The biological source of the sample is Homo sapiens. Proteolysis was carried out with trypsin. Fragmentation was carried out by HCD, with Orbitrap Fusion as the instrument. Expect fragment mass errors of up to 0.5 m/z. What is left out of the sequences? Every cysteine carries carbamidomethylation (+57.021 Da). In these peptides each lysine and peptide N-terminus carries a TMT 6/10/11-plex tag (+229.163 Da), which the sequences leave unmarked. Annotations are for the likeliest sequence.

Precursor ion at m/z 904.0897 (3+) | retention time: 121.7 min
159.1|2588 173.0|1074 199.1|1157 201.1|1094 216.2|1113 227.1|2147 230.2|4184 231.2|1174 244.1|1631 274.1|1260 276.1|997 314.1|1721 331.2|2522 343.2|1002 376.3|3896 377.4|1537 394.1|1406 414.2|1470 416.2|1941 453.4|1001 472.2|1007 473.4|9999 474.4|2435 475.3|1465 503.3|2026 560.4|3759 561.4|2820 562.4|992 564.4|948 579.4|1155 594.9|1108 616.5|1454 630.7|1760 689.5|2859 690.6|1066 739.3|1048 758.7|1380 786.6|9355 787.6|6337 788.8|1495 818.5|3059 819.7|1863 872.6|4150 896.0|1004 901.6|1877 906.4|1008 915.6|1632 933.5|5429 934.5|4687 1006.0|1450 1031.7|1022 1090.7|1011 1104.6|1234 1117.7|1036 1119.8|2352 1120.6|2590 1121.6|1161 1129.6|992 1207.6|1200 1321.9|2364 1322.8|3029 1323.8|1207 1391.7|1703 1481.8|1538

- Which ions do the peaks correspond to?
  159.1 (imm W) | 376.3 (y1) | 394.1 (y5(2+)) | 416.2 (b1) | 473.4 (y2) | 474.4 (y2 13C) | 503.3 (b2) | 560.4 (y3) | 689.5 (y4 or b3) | 786.6 (y5) | 818.5 (b4) | 819.7 (b4 13C) | 901.6 (y6) | 915.6 (b5-H2O) | 933.5 (b5) | 1104.6 (y16(2+)) | 1119.8 (b16(2+)) | 1481.8 (b9)

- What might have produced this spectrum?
  #1 WSWEDWSDCLSQDPESPK - confident, 99%

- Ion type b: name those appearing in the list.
  b1, b2, b4, b5, b9 and b16.